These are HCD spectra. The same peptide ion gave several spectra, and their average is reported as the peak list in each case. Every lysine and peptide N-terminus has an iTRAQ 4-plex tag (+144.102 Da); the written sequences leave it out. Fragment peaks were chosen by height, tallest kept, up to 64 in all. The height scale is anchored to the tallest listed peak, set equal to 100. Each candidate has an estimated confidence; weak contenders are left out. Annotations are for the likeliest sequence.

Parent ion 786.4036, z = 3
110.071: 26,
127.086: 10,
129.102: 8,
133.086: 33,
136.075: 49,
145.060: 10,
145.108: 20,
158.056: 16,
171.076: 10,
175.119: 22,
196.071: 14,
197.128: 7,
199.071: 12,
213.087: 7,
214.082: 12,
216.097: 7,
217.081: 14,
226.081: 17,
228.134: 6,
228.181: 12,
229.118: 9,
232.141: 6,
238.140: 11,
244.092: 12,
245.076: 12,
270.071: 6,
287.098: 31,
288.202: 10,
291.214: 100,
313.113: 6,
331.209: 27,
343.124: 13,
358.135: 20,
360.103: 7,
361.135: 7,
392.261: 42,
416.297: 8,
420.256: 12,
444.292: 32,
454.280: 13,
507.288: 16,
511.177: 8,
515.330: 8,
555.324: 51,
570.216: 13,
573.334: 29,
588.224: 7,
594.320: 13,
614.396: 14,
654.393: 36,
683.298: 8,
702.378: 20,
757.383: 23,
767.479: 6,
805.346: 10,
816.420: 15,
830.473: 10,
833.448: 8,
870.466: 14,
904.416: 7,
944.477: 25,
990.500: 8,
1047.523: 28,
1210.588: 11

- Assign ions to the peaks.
  y(1) at 291.214; y(2) at 392.261; y(3) at 555.324; y(4) at 654.393; y(5) at 767.479; b(1) at 232.141; b(2) at 331.209; b(3) at 444.292; b(4) at 573.334; b(5) at 702.378; b(6) at 816.420; b(7) at 944.477; a(3) at 416.297; internal EN-CO at 216.097; internal DE-CO at 217.081; internal EN-H2O at 226.081; internal ID at 229.118; internal EN at 244.092; internal DE at 245.076; internal DED at 360.103; immonium Y at 136.075; whole tag at 145.108

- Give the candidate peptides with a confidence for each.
  SVIEENQIDEDSSIVYTK
Reliability: confident

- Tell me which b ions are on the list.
  b1, b2, b3, b4, b5, b6 and b7.